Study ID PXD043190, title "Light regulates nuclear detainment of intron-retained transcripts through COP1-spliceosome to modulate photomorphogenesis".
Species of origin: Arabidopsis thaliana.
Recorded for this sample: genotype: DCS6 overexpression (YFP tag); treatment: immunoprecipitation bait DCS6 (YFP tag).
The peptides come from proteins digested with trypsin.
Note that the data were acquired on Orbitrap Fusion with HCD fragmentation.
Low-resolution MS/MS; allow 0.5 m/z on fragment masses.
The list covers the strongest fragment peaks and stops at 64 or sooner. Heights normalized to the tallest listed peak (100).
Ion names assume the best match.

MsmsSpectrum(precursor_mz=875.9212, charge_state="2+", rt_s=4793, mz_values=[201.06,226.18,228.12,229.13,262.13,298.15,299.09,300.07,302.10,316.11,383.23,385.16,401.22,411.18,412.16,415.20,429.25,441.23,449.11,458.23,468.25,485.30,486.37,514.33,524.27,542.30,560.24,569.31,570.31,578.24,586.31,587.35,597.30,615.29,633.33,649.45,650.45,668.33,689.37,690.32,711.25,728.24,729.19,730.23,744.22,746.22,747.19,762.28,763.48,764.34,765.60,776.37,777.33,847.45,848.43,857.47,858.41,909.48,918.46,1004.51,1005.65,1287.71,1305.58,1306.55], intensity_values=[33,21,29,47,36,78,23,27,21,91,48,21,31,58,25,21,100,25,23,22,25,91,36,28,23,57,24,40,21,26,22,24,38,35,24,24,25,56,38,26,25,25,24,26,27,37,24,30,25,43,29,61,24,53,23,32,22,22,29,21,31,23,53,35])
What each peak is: 262.13 -> y3, 690.32 -> y7, 229.13 -> b2, 316.11 -> b3, 429.25 -> b4, 542.30 -> b5, 728.24 -> b7, 857.47 -> b8, 1004.51 -> b9, 1305.58 -> b12, 298.15 -> b3-H2O, 411.18 -> b4-H2O, 524.27 -> b5-H2O, 201.06 -> a2, 401.22 -> a4, 514.33 -> a5, 858.41 -> b8 13C, 1306.55 -> b12 13C
Possible peptides: {"IDSILGEEFGEDLATAA": 0.99}
Mods: none
Calculated mass: 1749.8309 Da
Order not fixed by the main ion series: I1-D2, G6-E7, E11-D12, L13-A14, T15-A17